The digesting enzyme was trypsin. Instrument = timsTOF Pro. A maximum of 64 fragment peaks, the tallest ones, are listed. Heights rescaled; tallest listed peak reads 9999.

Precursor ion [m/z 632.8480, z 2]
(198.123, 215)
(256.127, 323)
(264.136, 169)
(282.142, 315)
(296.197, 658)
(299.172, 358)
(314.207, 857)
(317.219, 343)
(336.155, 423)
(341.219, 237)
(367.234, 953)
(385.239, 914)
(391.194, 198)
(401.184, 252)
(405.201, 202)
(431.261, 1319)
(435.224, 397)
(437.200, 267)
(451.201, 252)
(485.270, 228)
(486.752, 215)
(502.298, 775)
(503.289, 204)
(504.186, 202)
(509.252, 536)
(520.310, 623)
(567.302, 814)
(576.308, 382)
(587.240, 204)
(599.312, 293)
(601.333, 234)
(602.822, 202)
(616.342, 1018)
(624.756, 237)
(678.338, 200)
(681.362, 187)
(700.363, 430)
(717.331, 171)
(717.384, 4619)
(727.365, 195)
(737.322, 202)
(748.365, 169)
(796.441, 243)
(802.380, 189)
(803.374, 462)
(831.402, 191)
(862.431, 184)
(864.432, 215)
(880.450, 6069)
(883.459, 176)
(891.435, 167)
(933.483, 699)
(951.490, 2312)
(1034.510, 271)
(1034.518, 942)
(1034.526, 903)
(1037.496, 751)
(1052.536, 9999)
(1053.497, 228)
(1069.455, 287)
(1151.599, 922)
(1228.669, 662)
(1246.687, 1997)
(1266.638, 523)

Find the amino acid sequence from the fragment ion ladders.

With m/z 632.8480 and charge 2+, the precursor has a neutral mass of 1263.681 Da.

Stepping through the y ions from the C-terminus, beginning from water plus a proton (19.018):
y(n) 317.219: +298.201 = residues left unassigned
y(n) 431.261: +114.042 = N
y(n) 502.298: +71.037 = A
y(n) 616.342: +114.044 = N
y(n) 717.384: +101.042 = T
y(n) 880.450: +163.066 = Y
y(n) 951.490: +71.040 = A
y(n) 1052.536: +101.046 = T
y(n) 1151.599: +99.063 = V
Delta mass, final y ion to intact peptide (MH+): 113.09 = L/I

b-ion series, N-terminus onward, starting at 1.007 (a proton):
b(n) 314.207: +313.200 = residues left unassigned
b(n) 385.239: +71.032 = A

What the steps support is LVTAYTNAN[298.201 Da]; they leave the rest open. Each L may be isoleucine.

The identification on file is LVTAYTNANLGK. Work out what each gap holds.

298.201 = LGK (calculated 298.200)
Calculated mass 1263.682 Da; observed 1263.681 Da.

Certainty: 0.99
Annotation:
317.219  y3
431.261  y4
502.298  y5
616.342  y6
717.384  y7
880.450  y8
951.490  y9
1052.536  y10
1151.599  y11
576.308  y11 2+
314.207  b3
385.239  b4
485.270  y5-NH3
599.312  y6-NH3
700.363  y7-NH3
862.431  y8-H2O
933.483  y9-H2O
1034.526  y10-H2O
567.302  y11-H2O 2+
296.197  b3-H2O
367.234  b4-H2O
299.172  int ANL
336.155  int TAY
435.224  int VTAY
437.200  int TAYT